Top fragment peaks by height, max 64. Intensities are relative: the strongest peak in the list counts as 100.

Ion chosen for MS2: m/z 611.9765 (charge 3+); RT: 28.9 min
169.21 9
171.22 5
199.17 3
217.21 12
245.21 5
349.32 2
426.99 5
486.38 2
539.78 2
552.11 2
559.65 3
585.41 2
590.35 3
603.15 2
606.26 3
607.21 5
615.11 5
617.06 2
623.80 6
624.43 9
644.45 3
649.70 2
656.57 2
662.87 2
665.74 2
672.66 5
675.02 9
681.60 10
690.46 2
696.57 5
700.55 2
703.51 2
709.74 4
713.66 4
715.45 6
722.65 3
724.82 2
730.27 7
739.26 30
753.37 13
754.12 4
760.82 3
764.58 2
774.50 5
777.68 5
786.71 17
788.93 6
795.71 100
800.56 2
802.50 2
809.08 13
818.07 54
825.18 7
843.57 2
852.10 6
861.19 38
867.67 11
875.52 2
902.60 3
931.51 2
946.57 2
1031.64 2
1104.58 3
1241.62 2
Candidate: LMLDDERFVAGTHTTK
Reliability: 99%
Could also be: none
Mods: none | Elemental formula: C79H128N22O26S | Mass error: -0.8 ppm | Matched intensity: 50% | Backbone bonds with an ion: 10 of 15 | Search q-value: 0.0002 | Residues whose order the peaks leave open: R7-V9, H13-K16
Matched peaks:
169.21 9 n/a
171.22 5 n/a
199.17 3 n/a
217.21 12 a2
245.21 5 b2
349.32 2 n/a
426.99 5 n/a
486.38 2 n/a
539.78 2 n/a
552.11 2 n/a
559.65 3 y10²⁺
585.41 2 n/a
590.35 3 n/a
603.15 2 n/a
606.26 3 n/a
607.21 5 n/a
615.11 5 n/a
617.06 2 n/a
623.80 6 y11²⁺
624.43 9 b11²⁺
644.45 3 y6
649.70 2 n/a
656.57 2 n/a
662.87 2 n/a
665.74 2 n/a
672.66 5 n/a
675.02 9 b12²⁺
681.60 10 y12²⁺
690.46 2 n/a
696.57 5 n/a
700.55 2 n/a
703.51 2 n/a
709.74 4 n/a
713.66 4 n/a
715.45 6 y7
722.65 3 n/a
724.82 2 n/a
730.27 7 n/a
739.26 30 y13²⁺
753.37 13 n/a
754.12 4 n/a
760.82 3 n/a
764.58 2 n/a
774.50 5 n/a
777.68 5 n/a
786.71 17 y14-H2O²⁺ or y14-NH3²⁺
788.93 6 n/a
795.71 100 y14²⁺
800.56 2 n/a
802.50 2 n/a
809.08 13 n/a
818.07 54 n/a
825.18 7 n/a
843.57 2 n/a
852.10 6 n/a
861.19 38 y15²⁺
867.67 11 n/a
875.52 2 n/a
902.60 3 n/a
931.51 2 n/a
946.57 2 n/a
1031.64 2 n/a
1104.58 3 n/a
1241.62 2 n/a

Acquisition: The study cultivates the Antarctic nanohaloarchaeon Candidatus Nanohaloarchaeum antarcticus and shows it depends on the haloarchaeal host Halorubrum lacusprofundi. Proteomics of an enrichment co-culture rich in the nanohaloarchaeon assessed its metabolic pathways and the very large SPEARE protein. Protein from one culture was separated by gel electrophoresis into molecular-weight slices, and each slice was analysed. The sample: run type: fraction series; organism: Candidatus Nanohaloarchaeum antarcticus with Halorubrum lacusprofundi (enrichment co-culture); material: cells (whole cell protein extract); extract: SDS-PAGE gel slice, in-gel trypsin digest; fraction: gel slice 95-175 kDa. The protease here was trypsin. Tandem mass spectra were obtained on Orbitrap Fusion Lumos. Fragment m/z values are accurate only to about 0.5.